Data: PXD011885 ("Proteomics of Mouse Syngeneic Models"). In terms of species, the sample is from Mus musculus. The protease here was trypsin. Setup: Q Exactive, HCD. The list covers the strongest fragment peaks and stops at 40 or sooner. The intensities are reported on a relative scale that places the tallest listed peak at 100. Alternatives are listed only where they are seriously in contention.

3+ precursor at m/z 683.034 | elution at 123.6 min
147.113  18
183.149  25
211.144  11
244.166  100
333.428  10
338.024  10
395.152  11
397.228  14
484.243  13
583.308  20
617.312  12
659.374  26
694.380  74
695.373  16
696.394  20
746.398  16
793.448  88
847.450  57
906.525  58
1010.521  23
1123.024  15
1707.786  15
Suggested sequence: PLPSDIAVIMYTSGSTGIPK - 99%
Mods: none
Calculated monoisotopic mass: 2046.0707 Da
Share of listed intensity explained: 81%
Cleavages seen: 10 of 19
Protein: Fatty acid CoA ligase Acsl3 (Acsl3, Q9CZW4)
Precursor neutral mass: 2046.080 Da
Stretches of unproven order: P1-L2, P3-A7, G14-I18
Peak identities:
147.113  18 <y1>
183.149  25 <a2>
211.144  11 <b2>
244.166  100 <y2>
333.428  10 <unknown>
338.024  10 <unknown>
395.152  11 <unknown>
397.228  14 <unknown>
484.243  13 <internal-PSDIA>
583.308  20 <internal-PSDIAV>
617.312  12 <unknown>
659.374  26 <y7>
694.380  74 <b7>
695.373  16 <unknown>
696.394  20 <unknown>
746.398  16 <y8>
793.448  88 <b8>
847.450  57 <y9>
906.525  58 <b9>
1010.521  23 <y10>
1123.024  15 <unknown>
1707.786  15 <unknown>